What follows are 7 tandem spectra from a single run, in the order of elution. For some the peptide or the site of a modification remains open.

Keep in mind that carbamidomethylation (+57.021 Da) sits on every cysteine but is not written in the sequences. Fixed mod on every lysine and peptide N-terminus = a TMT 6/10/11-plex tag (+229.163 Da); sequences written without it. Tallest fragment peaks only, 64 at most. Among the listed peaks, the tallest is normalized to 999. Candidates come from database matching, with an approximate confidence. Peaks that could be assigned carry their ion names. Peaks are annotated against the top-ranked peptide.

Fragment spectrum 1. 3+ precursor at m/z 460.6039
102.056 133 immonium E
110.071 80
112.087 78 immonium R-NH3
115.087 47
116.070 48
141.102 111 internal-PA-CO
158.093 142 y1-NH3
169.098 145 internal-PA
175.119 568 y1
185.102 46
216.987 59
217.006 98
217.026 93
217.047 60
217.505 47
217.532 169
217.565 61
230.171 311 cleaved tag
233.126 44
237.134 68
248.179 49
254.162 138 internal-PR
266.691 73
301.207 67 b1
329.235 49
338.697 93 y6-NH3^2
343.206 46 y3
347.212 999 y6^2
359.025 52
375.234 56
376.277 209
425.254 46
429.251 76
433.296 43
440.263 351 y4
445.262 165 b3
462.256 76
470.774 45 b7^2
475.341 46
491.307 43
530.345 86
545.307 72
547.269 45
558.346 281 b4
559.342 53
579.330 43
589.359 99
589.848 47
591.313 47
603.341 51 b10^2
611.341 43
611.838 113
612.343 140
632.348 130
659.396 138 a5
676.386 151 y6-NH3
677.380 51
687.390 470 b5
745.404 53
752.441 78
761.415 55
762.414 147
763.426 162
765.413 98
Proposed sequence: ASGLEPRPPAR (0.99)
Mods: only the fixed ones
Precursor mass error: +1.1 ppm
Explained intensity: 58%
Source protein: BSD domain containing 1 (Bsdc1, A0A8I6AS17)
Species: Rattus norvegicus
Observed mass: 1378.790 Da

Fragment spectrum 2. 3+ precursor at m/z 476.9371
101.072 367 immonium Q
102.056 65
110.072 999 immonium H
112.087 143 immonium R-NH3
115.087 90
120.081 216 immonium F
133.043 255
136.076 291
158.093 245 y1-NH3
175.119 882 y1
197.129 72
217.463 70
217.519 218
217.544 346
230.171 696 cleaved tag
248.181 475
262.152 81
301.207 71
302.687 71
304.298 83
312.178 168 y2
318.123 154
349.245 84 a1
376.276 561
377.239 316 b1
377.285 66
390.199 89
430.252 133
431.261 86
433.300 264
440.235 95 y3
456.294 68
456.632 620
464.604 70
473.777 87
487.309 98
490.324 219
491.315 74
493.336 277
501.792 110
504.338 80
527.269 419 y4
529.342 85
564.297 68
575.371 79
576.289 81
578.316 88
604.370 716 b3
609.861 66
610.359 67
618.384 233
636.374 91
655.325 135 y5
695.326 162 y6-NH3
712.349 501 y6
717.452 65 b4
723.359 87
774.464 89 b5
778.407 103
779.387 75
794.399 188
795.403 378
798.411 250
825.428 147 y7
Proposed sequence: FVQLGQSQHR (0.99)
Mods: only the fixed ones
Precursor mass error: +4.1 ppm
Explained intensity: 47%
Source protein: FIG4 phosphoinositide 5-phosphatase (Fig4, A6KTC8)
Species: Rattus norvegicus
Observed mass: 1427.789 Da

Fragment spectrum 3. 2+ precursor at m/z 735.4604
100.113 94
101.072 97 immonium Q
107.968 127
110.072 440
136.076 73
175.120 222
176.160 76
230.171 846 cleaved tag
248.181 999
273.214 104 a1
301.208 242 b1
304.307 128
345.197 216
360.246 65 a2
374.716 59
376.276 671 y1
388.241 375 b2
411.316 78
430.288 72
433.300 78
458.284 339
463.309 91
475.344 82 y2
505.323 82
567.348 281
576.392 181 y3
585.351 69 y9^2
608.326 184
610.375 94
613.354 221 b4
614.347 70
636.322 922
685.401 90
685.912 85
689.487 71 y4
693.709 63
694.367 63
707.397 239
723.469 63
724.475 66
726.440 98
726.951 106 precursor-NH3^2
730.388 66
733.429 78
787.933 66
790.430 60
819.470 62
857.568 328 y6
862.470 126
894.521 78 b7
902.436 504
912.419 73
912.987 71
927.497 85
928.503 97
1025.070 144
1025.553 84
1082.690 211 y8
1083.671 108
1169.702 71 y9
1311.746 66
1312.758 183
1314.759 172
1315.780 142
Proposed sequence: ASPQPALTVK (0.99)
Mods: only the fixed ones
Precursor mass error: +2.9 ppm
Explained intensity: 33%
Observed mass: 1468.906 Da

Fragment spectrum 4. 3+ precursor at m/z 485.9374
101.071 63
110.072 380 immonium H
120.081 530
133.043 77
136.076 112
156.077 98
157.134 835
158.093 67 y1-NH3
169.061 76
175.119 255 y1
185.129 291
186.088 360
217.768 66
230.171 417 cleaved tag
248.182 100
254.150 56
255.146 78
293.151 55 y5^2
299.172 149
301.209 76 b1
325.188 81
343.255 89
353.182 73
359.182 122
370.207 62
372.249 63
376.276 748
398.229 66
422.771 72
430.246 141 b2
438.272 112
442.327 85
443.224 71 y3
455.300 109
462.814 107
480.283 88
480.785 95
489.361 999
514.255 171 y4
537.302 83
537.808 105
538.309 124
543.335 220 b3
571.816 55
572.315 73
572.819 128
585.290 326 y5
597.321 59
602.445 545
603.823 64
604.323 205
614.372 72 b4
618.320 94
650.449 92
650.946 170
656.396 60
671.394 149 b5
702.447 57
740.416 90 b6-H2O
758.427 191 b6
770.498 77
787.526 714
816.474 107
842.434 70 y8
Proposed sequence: AEIAGSIAAHMR (0.99)
Mods: only the fixed ones
Precursor mass error: +2.5 ppm
Explained intensity: 24%
Source protein: Similar to SCO cytochrome oxidase deficient homolog 1 (Yeast) (Predicted) (Sco1, A6HFH6)
Species: Rattus norvegicus
Observed mass: 1454.790 Da

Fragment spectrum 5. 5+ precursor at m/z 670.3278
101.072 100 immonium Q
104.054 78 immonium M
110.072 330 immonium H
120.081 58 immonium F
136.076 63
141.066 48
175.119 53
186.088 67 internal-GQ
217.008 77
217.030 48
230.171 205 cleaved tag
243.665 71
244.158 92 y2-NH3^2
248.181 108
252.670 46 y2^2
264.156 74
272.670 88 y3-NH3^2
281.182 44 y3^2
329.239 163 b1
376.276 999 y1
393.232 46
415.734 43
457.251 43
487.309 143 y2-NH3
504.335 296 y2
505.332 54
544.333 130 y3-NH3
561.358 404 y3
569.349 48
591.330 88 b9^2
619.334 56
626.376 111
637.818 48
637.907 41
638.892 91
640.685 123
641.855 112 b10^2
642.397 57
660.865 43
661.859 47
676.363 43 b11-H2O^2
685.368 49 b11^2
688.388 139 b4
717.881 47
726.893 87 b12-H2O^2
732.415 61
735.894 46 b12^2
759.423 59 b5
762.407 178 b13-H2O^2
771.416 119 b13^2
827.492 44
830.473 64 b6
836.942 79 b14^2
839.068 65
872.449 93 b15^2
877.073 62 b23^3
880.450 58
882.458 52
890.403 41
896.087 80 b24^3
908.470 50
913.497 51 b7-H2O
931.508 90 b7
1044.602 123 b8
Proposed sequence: VPFDAATLHTSTAMAAQHGM[+15.9949]DDDGTGQK (0.70); or VPFDAATLHTSTAM[+15.9949]AAQHGMDDDGTGQK (0.30)
These differ only in where the modification sits.
Source protein: Gelsolin (Gsn, Q68FP1)
Species: Rattus norvegicus
Observed mass: 3346.603 Da

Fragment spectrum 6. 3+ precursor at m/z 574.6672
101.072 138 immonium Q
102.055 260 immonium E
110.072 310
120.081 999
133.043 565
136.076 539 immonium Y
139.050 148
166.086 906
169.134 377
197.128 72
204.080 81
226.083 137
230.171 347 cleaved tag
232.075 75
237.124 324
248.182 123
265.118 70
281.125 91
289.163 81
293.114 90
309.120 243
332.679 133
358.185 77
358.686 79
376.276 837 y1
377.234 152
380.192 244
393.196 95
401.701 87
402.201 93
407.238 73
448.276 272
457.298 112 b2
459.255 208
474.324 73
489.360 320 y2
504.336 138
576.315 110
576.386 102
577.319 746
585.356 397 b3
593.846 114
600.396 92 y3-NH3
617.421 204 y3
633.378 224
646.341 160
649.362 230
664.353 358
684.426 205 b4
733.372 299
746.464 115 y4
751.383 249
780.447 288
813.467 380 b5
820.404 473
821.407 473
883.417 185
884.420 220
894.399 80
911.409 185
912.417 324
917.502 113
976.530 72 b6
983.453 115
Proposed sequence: NLQVEYEQLK (0.99)
Mods: only the fixed ones
Precursor mass error: +1.9 ppm
Explained intensity: 26%
Source protein: Utrophin (Utrn, G3V7L1)
Species: Rattus norvegicus
Observed mass: 1720.980 Da
Probably mixed in: FAESSCAF, charge 2, m/z 574.27; its peaks: 166.09 = y1; 237.12 = y2; 448.28 = b2; 577.32 = b3; 664.35 = b4; 751.38 = b5; 911.41 = b6

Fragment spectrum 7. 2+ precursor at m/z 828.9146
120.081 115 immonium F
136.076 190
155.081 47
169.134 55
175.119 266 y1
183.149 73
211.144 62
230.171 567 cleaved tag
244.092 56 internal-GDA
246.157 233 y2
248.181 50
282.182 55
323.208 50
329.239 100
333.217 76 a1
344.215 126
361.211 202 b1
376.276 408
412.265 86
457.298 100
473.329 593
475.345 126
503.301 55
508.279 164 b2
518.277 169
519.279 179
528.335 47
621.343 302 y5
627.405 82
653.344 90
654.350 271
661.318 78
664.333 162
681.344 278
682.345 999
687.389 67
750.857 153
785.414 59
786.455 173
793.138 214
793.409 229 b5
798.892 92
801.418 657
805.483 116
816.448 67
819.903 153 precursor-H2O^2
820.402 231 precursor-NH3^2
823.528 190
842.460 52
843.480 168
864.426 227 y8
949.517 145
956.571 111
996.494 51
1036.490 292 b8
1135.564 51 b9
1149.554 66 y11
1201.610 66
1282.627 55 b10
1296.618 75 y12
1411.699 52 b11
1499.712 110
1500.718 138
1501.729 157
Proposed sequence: MFLGDAGDVFEAR (0.99)
Mods: only the fixed ones
Precursor mass error: -2.0 ppm
Explained intensity: 32%
Observed mass: 1655.815 Da

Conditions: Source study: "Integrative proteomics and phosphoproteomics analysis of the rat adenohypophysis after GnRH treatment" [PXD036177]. This sample is of Rattus norvegicus origin. The sample: material: adenohypophysis; multiplexed conditions: negative control and GnRH (gonadorelin) treated. The peptides result from digestion with trypsin. Note that the data were acquired on Q Exactive HF with HCD fragmentation.